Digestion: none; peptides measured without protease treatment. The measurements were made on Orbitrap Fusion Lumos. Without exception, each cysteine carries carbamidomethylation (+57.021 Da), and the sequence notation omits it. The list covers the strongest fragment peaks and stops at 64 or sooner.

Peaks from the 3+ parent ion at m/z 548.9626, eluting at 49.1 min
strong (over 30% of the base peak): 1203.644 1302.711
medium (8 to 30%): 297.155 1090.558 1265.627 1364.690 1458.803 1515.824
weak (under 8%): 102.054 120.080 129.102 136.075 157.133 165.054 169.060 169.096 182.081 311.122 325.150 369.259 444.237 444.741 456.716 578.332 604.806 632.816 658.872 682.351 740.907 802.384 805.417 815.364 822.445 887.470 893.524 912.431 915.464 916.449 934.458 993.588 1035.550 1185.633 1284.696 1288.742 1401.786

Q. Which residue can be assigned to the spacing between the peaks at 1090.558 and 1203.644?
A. Here the gap is 113.086, a match for leucine or isoleucine (L/I) with its residue mass of 113.084.

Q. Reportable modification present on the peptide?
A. The answer is no.

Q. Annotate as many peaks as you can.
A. y2 +YE (311.122); y6 (805.417); y7 +E (934.458); y8 +R (1090.558); y9 +L (1203.644); y10 +V (1302.711); y11 +V (1401.786); y12 +G (1458.803); y13 +G (1515.824); y7-H2O (916.449); y9-H2O (1185.633); y10-H2O (1284.696); b2-H2O (169.060); b4-H2O (325.150); b8-H2O (822.445); b12-H2O²⁺ (658.872); a1 (102.054); internal VLR (369.259); Y immonium (136.075)

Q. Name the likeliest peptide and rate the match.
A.
1. EGGVVLREPQRIYE | 0.99

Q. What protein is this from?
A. Large ribosomal subunit protein uL18m (MRPL18, Q9H0U6, Homo sapiens), residues 167 to 180.

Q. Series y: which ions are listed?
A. y2, y6, y7, y8, y9, y10, y11, y12 and y13.

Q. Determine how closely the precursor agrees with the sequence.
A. The theoretical m/z is 548.9616, which gives an error of +1.7 ppm.

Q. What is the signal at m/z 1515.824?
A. m/z 1515.824 represents y13, namely the last 13 residues (GGVVLREPQRIYE), charge 1+.